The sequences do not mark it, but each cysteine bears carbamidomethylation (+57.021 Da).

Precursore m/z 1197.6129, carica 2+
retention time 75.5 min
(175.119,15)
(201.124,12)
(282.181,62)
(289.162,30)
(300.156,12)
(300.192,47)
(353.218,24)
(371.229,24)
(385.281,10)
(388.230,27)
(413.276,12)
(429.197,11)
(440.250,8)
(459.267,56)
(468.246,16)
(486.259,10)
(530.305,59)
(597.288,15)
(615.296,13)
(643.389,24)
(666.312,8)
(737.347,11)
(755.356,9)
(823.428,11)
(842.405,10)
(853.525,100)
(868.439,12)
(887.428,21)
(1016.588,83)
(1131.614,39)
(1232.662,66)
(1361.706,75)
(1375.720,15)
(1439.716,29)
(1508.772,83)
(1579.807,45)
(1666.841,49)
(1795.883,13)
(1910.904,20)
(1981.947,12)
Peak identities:
y1: 175.119
b2: 201.124
b3-H2O: 282.181
y2: 289.162
internal LAD: 300.156
b3: 300.192
internal SVLA: 371.229
a4: 385.281
y3: 388.230
b4: 413.276
internal LADE: 429.197
y4: 459.267
y5: 530.305
y6: 643.389
y8: 853.525
b9-H2O: 868.439
y9: 1016.588
y10: 1131.614
y11: 1232.662
y12: 1361.706
y13: 1508.772
y14: 1579.807
y15: 1666.841
y16: 1795.883
y17: 1910.904
y18: 1981.947
Ranked matches:
1. ISVLADESAFETDYPLLAAVNR (near certain)
Modifications: none
Formula: C107H168N26O36
Theoretical neutral mass: 2393.2115 Da
Matched intensity: 83%
Bond coverage: 19 of 21
Protein: Aminopeptidase W07G4.4 (LOC116302420, A0A6P8IMG4)
Position in protein: 209-230
Precursor neutral mass: 2393.211 Da
Order taken from the database: I1-S2, P15-L16

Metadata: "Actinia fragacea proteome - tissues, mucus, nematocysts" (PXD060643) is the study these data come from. Biological source: Actinia fragacea. Enzyme: trypsin. Setup: Q Exactive HF, HCD.